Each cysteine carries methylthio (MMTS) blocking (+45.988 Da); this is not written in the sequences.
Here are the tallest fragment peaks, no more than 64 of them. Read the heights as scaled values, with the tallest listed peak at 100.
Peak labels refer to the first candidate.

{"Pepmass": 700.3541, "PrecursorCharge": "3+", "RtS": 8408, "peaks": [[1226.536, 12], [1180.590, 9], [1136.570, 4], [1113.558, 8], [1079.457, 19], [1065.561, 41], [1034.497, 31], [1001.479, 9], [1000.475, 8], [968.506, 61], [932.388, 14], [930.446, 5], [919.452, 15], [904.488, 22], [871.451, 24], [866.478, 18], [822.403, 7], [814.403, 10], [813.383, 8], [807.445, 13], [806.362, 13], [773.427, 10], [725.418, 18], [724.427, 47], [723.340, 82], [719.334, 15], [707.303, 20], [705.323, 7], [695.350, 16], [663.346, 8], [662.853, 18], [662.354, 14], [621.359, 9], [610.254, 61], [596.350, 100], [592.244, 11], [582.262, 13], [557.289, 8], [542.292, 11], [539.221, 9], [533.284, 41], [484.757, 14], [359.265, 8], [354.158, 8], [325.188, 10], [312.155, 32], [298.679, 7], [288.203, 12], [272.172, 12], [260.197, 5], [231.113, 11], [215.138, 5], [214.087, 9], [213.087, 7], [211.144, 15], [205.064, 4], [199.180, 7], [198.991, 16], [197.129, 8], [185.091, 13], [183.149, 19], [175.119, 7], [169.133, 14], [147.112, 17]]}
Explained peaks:
mz,ion
147.112,y1
260.197,y2
312.155,int. PVD
359.265,y3
484.757,y8^2
533.284,y9^2
539.221,b6
582.262,a7
592.244,b7-H2O
610.254,b7
621.359,y5
695.350,a8
707.303,int. PPSYFD
723.340,b8
813.383,b16^2
871.451,y7
968.506,y8
1034.497,b11
1065.561,y9
1180.590,y10
Leading candidate: GAADSHAIPVDPPSYFDVLK
Estimated probability: 99%
Chemical formula: C96H143N23O30 | Error: +1.6 ppm | Share of listed intensity explained: 45% | Bond coverage: 12 of 19 | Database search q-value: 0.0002

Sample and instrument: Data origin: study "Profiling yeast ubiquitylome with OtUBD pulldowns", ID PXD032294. Sample from Saccharomyces cerevisiae. The study tests an affinity resin built from a high-affinity ubiquitin-binding domain (OtUBD) for enriching ubiquitylated proteins from budding yeast lysates. One experiment compares OtUBD resin with a control resin under native and denaturing lysis. A second compares OtUBD-enriched ubiquitylomes of wild-type yeast with E3 ligase deletion strains (bre1Δ, pib1Δ) by label-free quantitation. Sample conditions: material: whole cell lysate, affinity pulldown eluate; medium: YPD; time: mid-exponential phase. Digestion of the proteins employed trypsin. The data come from Q Exactive.